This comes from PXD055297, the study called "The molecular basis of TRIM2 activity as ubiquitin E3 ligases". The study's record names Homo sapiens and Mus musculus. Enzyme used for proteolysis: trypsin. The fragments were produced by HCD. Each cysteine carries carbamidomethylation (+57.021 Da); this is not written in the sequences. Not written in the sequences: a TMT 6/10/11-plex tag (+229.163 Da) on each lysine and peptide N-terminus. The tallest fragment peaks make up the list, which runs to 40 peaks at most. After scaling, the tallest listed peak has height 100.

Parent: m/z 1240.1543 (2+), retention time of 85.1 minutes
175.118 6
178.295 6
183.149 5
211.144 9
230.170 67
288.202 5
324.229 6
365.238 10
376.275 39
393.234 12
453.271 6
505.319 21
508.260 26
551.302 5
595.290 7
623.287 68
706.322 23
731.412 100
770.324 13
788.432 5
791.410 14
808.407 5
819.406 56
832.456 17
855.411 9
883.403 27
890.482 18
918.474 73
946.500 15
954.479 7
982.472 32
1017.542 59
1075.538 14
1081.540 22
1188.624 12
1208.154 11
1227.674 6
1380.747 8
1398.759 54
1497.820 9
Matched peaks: 376.275 y1; 505.319 y2; 731.412 y4; 832.456 y5; 946.500 y6; 1075.538 y7; 1188.624 y8; 1398.759 y10; 1497.820 y11; 393.234 b1; 508.260 b2; 623.287 b3; 770.324 b4; 883.403 b5; 982.472 b6; 1081.540 b7; 1380.747 y10-H2O; 706.322 b4-CH4SO; 819.406 b5-CH4SO; 918.474 b6-CH4SO; 1017.542 b7-CH4SO; 1227.674 b9-CH4SO; 365.238 a1; 595.290 a3; 855.411 a5; 954.479 a6; 1208.154 p-CH4SO^2; 183.149 PI-CO internal; 211.144 PI internal; 324.229 PII internal; 453.271 PIIE internal; 230.170 tag ion
ID: YDDM(ox)LVVPIIENTPEEK
Estimated confidence: 0.99
Lower-ranked matches: nothing close
Chemical formula: C105[13C]8H181N21[15N]2O36S
Error: -1.2 ppm
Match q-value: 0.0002
Observed mass: 2478.294 Da